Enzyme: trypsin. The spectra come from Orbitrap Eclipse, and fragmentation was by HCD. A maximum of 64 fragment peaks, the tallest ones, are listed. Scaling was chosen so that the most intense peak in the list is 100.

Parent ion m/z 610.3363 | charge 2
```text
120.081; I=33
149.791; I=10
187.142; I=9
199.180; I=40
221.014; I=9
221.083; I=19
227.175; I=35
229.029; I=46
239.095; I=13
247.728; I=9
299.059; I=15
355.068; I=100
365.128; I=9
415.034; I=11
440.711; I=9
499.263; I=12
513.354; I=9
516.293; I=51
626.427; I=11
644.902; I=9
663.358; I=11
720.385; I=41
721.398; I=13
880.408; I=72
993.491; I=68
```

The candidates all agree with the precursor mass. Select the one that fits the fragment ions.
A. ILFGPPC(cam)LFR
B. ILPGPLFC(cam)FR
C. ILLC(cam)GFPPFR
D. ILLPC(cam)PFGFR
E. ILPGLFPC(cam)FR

Candidate C.

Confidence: very high, 99%
Fragment ions:
880.408  y7
993.491  y8
516.293  y4
720.385  y6
199.180  a2
227.175  b2
120.081  F immonium
499.263  y4-NH3
663.358  y5
365.128  internal-C(cam)GF
440.711  y7++